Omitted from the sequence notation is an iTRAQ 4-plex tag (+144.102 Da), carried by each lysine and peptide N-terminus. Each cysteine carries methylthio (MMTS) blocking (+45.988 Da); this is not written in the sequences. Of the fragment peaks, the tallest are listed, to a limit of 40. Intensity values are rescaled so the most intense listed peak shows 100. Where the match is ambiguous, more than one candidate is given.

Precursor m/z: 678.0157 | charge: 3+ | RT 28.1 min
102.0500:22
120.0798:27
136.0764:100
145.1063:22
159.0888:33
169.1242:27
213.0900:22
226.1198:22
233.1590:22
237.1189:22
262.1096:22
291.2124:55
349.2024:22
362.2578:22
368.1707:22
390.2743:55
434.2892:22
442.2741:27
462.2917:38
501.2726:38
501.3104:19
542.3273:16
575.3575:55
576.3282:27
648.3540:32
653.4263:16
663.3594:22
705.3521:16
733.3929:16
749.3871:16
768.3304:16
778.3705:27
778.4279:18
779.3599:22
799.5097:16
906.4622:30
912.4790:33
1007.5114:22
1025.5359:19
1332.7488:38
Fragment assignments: 120.08 F immonium, 136.08 Y immonium, 226.12 internal PQ, 349.20 b2, 434.29 a3, 462.29 b3, 501.27 y4, 576.33 b4, 648.35 y5, 663.36 b5, 749.39 y6, 778.37 b6, 906.46 b7, 912.48 y7, 1007.51 b8, 1025.54 y8
Ranked matches:
1) GFLNSDQTLYTFPQTR: 99%
Mods: only the fixed ones; Monoisotopic mass: 2031.0183 Da; Precursor mass error: +3.4 ppm; Precursor neutral mass: 2031.025 Da

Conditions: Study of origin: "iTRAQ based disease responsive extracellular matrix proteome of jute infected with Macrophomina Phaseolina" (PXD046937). Sample source (organism): Corchorus olitorius. Conditions of this sample: run type: fraction series; material: seedling extracellular matrix; extract: CaCl2-extracted cell wall proteins; itraq mix: uninfected control (114), Macrophomina phaseolina infected 24 h (115), 48 h (116), 96 h (117); fraction: SCX fraction 5. Protein cleavage by trypsin. The spectra were recorded on TripleTOF 6600.